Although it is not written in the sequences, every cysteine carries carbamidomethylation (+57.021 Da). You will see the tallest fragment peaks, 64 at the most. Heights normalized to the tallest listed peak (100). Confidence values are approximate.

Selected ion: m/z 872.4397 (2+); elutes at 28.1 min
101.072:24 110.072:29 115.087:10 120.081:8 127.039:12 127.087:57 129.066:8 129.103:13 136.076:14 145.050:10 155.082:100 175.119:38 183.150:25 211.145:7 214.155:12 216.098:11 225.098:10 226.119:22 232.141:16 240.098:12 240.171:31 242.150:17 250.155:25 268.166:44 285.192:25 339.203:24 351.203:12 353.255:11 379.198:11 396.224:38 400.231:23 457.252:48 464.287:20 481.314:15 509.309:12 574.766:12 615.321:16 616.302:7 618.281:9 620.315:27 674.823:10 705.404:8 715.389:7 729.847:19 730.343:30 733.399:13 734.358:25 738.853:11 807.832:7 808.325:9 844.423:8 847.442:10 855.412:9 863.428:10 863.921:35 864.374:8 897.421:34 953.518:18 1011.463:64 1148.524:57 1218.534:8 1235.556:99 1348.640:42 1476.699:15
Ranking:
#1 GPIQLSHNYNYGPAGR [very high]
Modifications: none
Molecular formula: C77H114N24O23
Calculated mass: 1742.8489 Da
Matched intensity: 84%
Bonds covered: 13 of 15
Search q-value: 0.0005
Measured neutral mass: 1742.865 Da
Peak annotations: 101.072 [immonium Q] | 110.072 [immonium H] | 127.087 [a2] | 129.066 [internal AG] | 136.076 [immonium Y] | 155.082 [b2] | 175.119 [y1] | 183.150 [internal PI-CO] | 211.145 [internal PI] | 214.155 [internal IQ-CO] | 225.098 [internal SH] | 226.119 [internal GPA] | 232.141 [y2] | 240.171 [a3] | 242.150 [internal IQ] | 250.155 [b3-H2O] | 268.166 [b3] | 339.203 [internal PIQ] | 379.198 [b4-NH3] | 396.224 [b4] | 400.231 [y4] | 457.252 [y5] | 481.314 [a5] | 509.309 [b5] | 574.766 [y10^2+] | 618.281 [y11^2+] | 620.315 [y6] | 674.823 [y12^2+] | 705.404 [a7] | 715.389 [b7-H2O] | 729.847 [y13-H2O^2+] | 730.343 [y13-NH3^2+] | 733.399 [b7] | 734.358 [y7] | 738.853 [y13^2+] | 847.442 [b8] | 863.428 [p-H2O^2+] | 863.921 [p-NH3^2+] | 897.421 [y8] | 1011.463 [y9] | 1148.524 [y10] | 1218.534 [y11-NH3] | 1235.556 [y11] | 1348.640 [y12] | 1476.699 [y13]

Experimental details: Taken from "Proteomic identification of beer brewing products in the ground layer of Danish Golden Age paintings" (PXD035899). The sample: material: painting ground layer (canvas). Digested with trypsin. Run on Q Exactive HF, fragmented with HCD.